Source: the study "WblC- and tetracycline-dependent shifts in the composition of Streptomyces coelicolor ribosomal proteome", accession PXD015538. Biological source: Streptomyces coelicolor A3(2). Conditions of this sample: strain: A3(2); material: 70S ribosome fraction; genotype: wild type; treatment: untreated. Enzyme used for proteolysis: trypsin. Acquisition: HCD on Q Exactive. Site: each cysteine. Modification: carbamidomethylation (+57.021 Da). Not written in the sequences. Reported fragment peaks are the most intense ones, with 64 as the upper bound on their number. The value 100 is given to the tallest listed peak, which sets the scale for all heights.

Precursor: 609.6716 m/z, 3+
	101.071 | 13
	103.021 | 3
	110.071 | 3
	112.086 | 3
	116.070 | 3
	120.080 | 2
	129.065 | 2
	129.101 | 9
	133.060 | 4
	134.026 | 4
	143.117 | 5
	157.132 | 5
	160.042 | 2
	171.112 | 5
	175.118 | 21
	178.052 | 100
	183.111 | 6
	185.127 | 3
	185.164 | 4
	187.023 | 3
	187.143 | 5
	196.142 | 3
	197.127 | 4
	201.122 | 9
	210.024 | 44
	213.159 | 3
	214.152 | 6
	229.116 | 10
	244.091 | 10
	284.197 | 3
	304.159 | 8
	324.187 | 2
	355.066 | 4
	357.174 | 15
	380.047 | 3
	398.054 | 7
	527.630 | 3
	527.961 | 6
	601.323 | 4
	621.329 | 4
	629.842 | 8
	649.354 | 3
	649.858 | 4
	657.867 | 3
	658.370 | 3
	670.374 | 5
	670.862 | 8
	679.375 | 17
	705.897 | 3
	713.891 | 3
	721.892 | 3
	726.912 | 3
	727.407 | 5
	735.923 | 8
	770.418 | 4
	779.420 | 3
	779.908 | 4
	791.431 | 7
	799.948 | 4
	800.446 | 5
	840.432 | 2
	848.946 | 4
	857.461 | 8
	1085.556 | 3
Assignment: LDQLVALVETRREER [0.99]
Modified residues: none
Molecular formula: C77H135N25O26
Calculated monoisotopic mass: 1826.0010 Da
Precursor mass error: -4.4 ppm
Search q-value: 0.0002
Measured neutral mass: 1825.993 Da
Ions assigned:
101.071 → Imm-Q
112.086 → Imm-R-NH3
175.118 → y(1)
201.122 → a(2)
229.116 → b(2)
284.197 → internal LVA
304.159 → y(2)
357.174 → b(3)
621.329 → y(10)-NH3++
629.842 → y(10)++
670.374 → y(11)-H2O++
670.862 → y(11)-NH3++
679.375 → y(11)++
726.912 → y(12)-H2O++
727.407 → y(12)-NH3++
735.923 → y(12)++
791.431 → y(13)-NH3++
799.948 → y(13)++
800.446 → y(13)++ 13C
848.946 → y(14)-NH3++
857.461 → y(14)++